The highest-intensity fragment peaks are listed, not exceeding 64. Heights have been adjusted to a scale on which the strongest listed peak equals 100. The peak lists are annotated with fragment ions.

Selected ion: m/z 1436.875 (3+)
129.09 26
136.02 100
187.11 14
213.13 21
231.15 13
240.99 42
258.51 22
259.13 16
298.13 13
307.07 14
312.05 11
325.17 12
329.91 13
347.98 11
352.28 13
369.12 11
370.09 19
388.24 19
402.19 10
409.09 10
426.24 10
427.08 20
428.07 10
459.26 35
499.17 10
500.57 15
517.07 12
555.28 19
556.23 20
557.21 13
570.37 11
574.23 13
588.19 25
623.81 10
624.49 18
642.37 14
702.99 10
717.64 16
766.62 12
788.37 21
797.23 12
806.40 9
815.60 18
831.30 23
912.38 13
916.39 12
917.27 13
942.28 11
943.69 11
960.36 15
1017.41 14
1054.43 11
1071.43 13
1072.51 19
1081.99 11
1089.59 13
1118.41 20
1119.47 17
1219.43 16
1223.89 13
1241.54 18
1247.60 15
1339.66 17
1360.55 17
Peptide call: unknown
Observed mass: 4307.603 Da

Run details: Origin (species): Mus musculus. Recorded on Orbitrap Fusion Lumos. Low-resolution MS/MS; allow 0.5 m/z on fragment masses.